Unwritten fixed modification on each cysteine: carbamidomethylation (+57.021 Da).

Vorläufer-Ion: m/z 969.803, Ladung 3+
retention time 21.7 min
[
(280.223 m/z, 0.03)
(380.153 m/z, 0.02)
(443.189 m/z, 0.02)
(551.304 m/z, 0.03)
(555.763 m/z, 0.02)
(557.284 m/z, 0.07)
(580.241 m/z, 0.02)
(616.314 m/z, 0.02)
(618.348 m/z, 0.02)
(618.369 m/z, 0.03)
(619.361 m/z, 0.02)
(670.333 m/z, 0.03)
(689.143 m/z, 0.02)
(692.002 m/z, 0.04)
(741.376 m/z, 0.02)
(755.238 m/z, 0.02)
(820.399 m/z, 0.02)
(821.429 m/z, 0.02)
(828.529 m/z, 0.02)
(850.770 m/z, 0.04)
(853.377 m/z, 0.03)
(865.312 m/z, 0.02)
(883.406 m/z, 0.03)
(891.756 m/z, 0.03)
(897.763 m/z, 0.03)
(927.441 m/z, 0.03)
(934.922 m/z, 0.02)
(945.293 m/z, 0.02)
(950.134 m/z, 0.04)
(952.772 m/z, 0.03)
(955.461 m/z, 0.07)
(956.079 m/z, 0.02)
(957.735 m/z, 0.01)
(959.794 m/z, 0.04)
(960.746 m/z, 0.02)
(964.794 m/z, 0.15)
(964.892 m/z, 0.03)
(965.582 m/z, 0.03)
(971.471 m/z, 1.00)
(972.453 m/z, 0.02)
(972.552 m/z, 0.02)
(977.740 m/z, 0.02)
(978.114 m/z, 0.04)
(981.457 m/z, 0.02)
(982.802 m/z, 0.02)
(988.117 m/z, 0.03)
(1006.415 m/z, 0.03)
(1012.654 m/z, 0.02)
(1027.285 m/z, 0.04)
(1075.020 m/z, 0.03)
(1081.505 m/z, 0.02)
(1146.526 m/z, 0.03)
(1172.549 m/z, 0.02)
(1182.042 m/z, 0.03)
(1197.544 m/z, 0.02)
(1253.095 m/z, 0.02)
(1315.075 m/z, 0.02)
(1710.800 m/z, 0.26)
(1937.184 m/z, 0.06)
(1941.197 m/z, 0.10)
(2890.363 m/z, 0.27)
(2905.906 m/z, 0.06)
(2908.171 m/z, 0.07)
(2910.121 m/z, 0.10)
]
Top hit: SMNNVGRPTRPEAANDAANGHETLTGAR, 0.60 / something unlisted, 0.40
Precursor neutral mass: 2906.387 Da
Fragment ions:
[
(280.223 m/z, 0.03) <unassigned>
(380.153 m/z, 0.02) <unassigned>
(443.189 m/z, 0.02) <unassigned>
(551.304 m/z, 0.03) <unassigned>
(555.763 m/z, 0.02) <unassigned>
(557.284 m/z, 0.07) <b10^2>
(580.241 m/z, 0.02) <unassigned>
(616.314 m/z, 0.02) <unassigned>
(618.348 m/z, 0.02) <y6>
(618.369 m/z, 0.03) <unassigned>
(619.361 m/z, 0.02) <unassigned>
(670.333 m/z, 0.03) <b12^2>
(689.143 m/z, 0.02) <unassigned>
(692.002 m/z, 0.04) <unassigned>
(741.376 m/z, 0.02) <b14^2>
(755.238 m/z, 0.02) <unassigned>
(820.399 m/z, 0.02) <unassigned>
(821.429 m/z, 0.02) <unassigned>
(828.529 m/z, 0.02) <unassigned>
(850.770 m/z, 0.04) <unassigned>
(853.377 m/z, 0.03) <unassigned>
(865.312 m/z, 0.02) <unassigned>
(883.406 m/z, 0.03) <unassigned>
(891.756 m/z, 0.03) <unassigned>
(897.763 m/z, 0.03) <unassigned>
(927.441 m/z, 0.03) <unassigned>
(934.922 m/z, 0.02) <unassigned>
(945.293 m/z, 0.02) <unassigned>
(950.134 m/z, 0.04) <unassigned>
(952.772 m/z, 0.03) <unassigned>
(955.461 m/z, 0.07) <unassigned>
(956.079 m/z, 0.02) <unassigned>
(957.735 m/z, 0.01) <unassigned>
(959.794 m/z, 0.04) <unassigned>
(960.746 m/z, 0.02) <unassigned>
(964.794 m/z, 0.15) <unassigned>
(964.892 m/z, 0.03) <unassigned>
(965.582 m/z, 0.03) <unassigned>
(971.471 m/z, 1.00) <unassigned>
(972.453 m/z, 0.02) <unassigned>
(972.552 m/z, 0.02) <unassigned>
(977.740 m/z, 0.02) <unassigned>
(978.114 m/z, 0.04) <unassigned>
(981.457 m/z, 0.02) <unassigned>
(982.802 m/z, 0.02) <unassigned>
(988.117 m/z, 0.03) <unassigned>
(1006.415 m/z, 0.03) <unassigned>
(1012.654 m/z, 0.02) <unassigned>
(1027.285 m/z, 0.04) <unassigned>
(1075.020 m/z, 0.03) <y21^2>
(1081.505 m/z, 0.02) <unassigned>
(1146.526 m/z, 0.03) <unassigned>
(1172.549 m/z, 0.02) <unassigned>
(1182.042 m/z, 0.03) <unassigned>
(1197.544 m/z, 0.02) <unassigned>
(1253.095 m/z, 0.02) <unassigned>
(1315.075 m/z, 0.02) <unassigned>
(1710.800 m/z, 0.26) <b16>
(1937.184 m/z, 0.06) <unassigned>
(1941.197 m/z, 0.10) <unassigned>
(2890.363 m/z, 0.27) <unassigned>
(2905.906 m/z, 0.06) <unassigned>
(2908.171 m/z, 0.07) <unassigned>
(2910.121 m/z, 0.10) <unassigned>
]

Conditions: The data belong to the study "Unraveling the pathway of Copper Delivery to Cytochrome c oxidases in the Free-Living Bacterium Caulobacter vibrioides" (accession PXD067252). The sample is from Caulobacter vibrioides NA1000. Sample conditions: strain: NA1000; material: whole cells. Cleaved with trypsin. Instrument of acquisition: timsTOF Pro.